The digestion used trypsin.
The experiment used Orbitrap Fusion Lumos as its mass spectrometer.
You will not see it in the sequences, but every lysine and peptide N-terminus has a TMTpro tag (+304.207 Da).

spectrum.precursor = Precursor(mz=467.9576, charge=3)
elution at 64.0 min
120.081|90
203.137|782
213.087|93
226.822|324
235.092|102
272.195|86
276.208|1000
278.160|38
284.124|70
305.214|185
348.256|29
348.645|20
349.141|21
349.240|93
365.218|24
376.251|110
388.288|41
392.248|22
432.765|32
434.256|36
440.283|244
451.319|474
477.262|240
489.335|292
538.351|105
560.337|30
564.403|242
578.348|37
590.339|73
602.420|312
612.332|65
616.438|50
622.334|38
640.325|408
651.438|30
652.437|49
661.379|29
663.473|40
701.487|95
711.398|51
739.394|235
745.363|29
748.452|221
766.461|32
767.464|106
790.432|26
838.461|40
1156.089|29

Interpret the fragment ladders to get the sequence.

The uncharged mass of the precursor at m/z 467.9576 (3+) is 1400.851 Da.

We read the y series from the C-terminus, starting from water plus a proton (19.018):
y1 451.319: +432.301 = K(+304.21)
y2 564.403: +113.084 = L/I
y3 663.473: +99.070 = V
The whole peptide (MH+) lies 738.39 above the last y ion, matching a gap of unknown composition

Take a proton (1.007) as the start and read the b series from the N-terminus:
b2 477.262: +476.255 = a gap consistent with D + G, after taking off the terminal +304.21
b3 640.325: +163.063 = Y
b4 739.394: +99.069 = V
b5 838.461: +99.067 = V
(MH+ - H2O) less the final b ion: 545.39 = a gap consistent with K(+304.21) + L/I

From these steps alone: [gap 476.255]YVVLK. Each L may be isoleucine.

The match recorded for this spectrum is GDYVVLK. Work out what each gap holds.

476.255 = [+304.2071]-GD (calculated 476.256)
Whole peptide: calculated 1400.852 Da, measured 1400.851.

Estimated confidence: fairly confident
Interpreted peaks: whole tag = 305.214, y1 = 451.319, b2 = 477.262, y2 = 564.403, a3 = 612.332, b3 = 640.325, y3 = 663.473, a4 = 711.398, b4 = 739.394, b5 = 838.461